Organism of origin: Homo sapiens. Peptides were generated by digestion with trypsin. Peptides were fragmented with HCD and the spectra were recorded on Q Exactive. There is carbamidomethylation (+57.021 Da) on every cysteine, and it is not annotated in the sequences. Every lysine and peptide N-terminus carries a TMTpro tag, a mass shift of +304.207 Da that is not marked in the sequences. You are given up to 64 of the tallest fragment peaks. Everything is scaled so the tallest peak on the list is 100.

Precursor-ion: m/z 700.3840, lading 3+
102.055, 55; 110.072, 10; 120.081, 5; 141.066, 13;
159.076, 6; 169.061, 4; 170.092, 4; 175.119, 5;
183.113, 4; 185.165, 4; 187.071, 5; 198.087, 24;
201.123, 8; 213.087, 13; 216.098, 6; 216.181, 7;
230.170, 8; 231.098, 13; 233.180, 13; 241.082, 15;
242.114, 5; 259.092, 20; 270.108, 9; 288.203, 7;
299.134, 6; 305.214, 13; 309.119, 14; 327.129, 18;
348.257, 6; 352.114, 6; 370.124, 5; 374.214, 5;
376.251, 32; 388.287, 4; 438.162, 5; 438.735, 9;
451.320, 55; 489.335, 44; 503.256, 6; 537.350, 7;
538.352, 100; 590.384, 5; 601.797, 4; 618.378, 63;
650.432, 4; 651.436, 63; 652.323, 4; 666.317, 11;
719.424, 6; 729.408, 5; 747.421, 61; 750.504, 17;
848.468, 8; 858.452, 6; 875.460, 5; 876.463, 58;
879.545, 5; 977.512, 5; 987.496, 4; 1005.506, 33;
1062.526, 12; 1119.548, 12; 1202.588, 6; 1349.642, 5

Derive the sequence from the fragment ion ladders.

With m/z 700.3840 and charge 3+, the precursor has a neutral mass of 2098.130 Da.

For the y series, read from the C-terminus and start from water plus a proton (19.018):
y1 451.320: +432.302 = K(+304.21)
y2 538.352: +87.032 = S
y3 651.436: +113.084 = L/I
y4 750.504: +99.068 = V
y5 879.545: +129.041 = E
What remains between the final y ion and the whole peptide (MH+)? 1219.59 = an unresolved gap

b ions read from the N-terminal end; the starting point is a proton (1.007):
b1 376.251: +375.244 = A with the terminal +304.21
b2 489.335: +113.084 = L/I
b3 618.378: +129.043 = E
b4 747.421: +129.043 = E
b5 876.463: +129.042 = E
b6 1005.506: +129.043 = E
b7 1062.526: +57.020 = G
b8 1119.548: +57.022 = G
b10 1349.642: +230.094 = perhaps E + T, or M + V (order unknown)

Between the cleavages of b 1119.548 and y 879.545, by the precursor mass: 101.05 = T

The match is the peptide ALEEEEGGTEVLSK. Its calculated mass is 2098.129 Da. The steps do not tell L from I, so the letters chosen there are not shown by the ladders.

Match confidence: very strong, 99%
Matched peaks:
imm E	102.055
internal GT-18	141.066
internal GT	159.076
internal EG-18	169.061
internal LS-18	183.113
internal EG	187.071
internal GGT-18	198.087
internal LS	201.123
internal TE-18	213.087
internal GGT	216.098
internal TE	231.098
internal EE-18	241.082
internal EE	259.092
tag ion	305.214
a1	348.257
b1	376.251
y1	451.320
b2	489.335
y2	538.352
a3	590.384
b3	618.378
y3	651.436
a4	719.424
b4-18	729.408
b4	747.421
y4	750.504
a5	848.468
b5-18	858.452
b5	876.463
y5	879.545
a6	977.512
b6-18	987.496
b6	1005.506
b7	1062.526
b8	1119.548
b9-18	1202.588
b10	1349.642